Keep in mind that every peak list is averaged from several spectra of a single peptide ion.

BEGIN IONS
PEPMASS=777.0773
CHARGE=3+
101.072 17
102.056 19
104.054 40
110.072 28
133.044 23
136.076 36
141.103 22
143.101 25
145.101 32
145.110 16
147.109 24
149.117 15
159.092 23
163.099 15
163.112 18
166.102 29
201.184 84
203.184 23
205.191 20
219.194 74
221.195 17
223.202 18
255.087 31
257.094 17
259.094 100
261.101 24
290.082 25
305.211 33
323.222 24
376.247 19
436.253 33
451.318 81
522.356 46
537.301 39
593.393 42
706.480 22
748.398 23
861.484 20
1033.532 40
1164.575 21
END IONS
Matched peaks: 451.318 = y1, 522.356 = y2, 593.393 = y3, 706.480 = y4, 436.253 = b1, 537.301 = b2, 748.398 = b4, 861.484 = b5, 1033.532 = b7, 1164.575 = b8, 102.056 = immonium E, 104.054 = immonium M, 133.044 = immonium C(cam), 305.211 = tag ion
Interpretation: (+304.21)-MTPNIGDMC(+57.02)EVALAAK(+304.21)
Probability correct: 0.99
Mods: an iTRAQ 8-plex tag on the N-terminus, carbamidomethylation on C9 and an iTRAQ 8-plex tag on K16
Monoisotopic mass: 2328.2101 Da
Protein match: NAD-dependent dihydropyrimidine dehydrogenase subunit PreA (preA, P25889)
Organism: Escherichia coli

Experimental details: The biological material was derived from Escherichia coli. For these spectra the fragmentation method was HCD.